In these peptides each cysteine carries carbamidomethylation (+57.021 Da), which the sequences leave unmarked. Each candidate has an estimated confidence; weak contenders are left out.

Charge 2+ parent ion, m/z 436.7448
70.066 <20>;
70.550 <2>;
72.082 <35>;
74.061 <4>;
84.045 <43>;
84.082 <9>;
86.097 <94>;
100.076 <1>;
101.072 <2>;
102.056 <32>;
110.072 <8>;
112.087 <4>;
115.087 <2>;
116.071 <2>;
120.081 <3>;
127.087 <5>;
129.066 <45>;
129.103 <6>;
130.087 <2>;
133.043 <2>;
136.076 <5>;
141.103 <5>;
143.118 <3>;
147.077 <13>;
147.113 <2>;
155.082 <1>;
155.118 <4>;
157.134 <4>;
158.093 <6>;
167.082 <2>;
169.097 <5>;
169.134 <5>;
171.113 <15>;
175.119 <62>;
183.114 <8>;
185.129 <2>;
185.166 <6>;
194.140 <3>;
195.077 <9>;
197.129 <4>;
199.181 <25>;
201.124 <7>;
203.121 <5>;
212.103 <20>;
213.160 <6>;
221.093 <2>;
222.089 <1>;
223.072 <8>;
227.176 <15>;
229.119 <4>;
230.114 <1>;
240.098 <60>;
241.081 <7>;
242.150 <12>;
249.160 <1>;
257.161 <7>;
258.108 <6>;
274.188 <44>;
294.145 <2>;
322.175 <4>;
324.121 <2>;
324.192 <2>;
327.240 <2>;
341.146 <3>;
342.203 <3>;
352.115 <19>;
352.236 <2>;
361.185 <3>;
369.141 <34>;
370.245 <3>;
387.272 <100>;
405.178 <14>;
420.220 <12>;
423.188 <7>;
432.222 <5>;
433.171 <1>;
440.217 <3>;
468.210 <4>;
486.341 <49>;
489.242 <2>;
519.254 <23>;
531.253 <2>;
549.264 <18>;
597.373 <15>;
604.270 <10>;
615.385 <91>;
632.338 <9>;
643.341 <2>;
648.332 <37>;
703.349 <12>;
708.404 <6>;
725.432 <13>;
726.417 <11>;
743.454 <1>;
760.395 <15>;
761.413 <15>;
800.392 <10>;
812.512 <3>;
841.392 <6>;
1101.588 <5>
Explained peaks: y1+ +R 175.119; y2+ +V 274.188; y3+ +L 387.272; y4+ +V 486.341; y5+ +E 615.385; b2+ +EQ 258.108; y1-NH3+ 158.093; y2-NH3+ 257.161; y3-NH3+ 370.245; y5-H2O+ 597.373; y6-H2O+ 725.432; y6-NH3+ 726.417; b2-H2O+ 240.098; b2-NH3+ 241.081; b3-H2O+ 369.141; b4-H2O+ 468.210; a1+ 102.056; a2+ 230.114; VL-CO internal 185.166; EV-CO internal 201.124; VL internal 213.160; EV internal 229.119; EVL-H2O internal 324.192; EVL internal 342.203; immonium V 72.082; immonium E-H2O 84.045; immonium L/I 86.097; immonium Q 101.072; immonium R-NH3 112.087
Sequences that fit: {"EQEVLVR": "99%"}
Modifications: none
Elemental formula: C37H65N11O13
Intensity explained: 58%
Backbone bonds with an ion: 5 of 6
Neutral mass: 871.475 Da

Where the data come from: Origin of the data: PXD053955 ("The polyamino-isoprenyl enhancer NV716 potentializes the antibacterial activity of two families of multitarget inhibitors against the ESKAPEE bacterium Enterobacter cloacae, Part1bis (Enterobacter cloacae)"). Origin (species): Enterobacter cloacae. Sample conditions: strain: ATCC 23355; material: cell lysate; extract: streptavidin enrichment of click-labelled proteins. Proteins were digested with trypsin. MS used: Q Exactive Plus. Where isotope peaks gave a fragment's charge, it was converted to its singly charged m/z.